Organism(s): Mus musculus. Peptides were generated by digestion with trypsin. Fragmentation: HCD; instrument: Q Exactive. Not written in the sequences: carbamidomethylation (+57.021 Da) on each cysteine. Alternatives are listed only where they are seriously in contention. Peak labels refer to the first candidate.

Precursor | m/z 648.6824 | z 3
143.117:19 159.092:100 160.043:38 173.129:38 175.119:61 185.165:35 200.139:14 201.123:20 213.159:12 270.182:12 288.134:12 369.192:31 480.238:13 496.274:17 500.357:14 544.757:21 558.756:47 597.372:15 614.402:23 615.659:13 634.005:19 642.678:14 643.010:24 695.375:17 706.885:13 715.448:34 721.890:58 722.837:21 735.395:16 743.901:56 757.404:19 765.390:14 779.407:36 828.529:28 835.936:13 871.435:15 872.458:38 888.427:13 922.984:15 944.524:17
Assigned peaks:
159.092,imm W
173.129,a2
175.119,y1
185.165,LV-CO internal
201.123,b2
213.159,LV internal
288.134,TW internal
369.192,b3-H2O
500.357,y4
597.372,y5-NH3
614.402,y5
615.659,y16^3+
642.678,prec-H2O^3+
643.010,prec-NH3^3+
695.375,y12^2+
715.448,y6
735.395,y13-NH3^2+
743.901,y13^2+
828.529,y7
872.458,y15^2+
922.984,y16^2+
Top hit: VTWAPPPSIELTNLLVR and a calcium ion in place of two protons (+37.947 Da), position not fixed by the fragments (90%)
Organism: Mus musculus
Observed mass: 1943.025 Da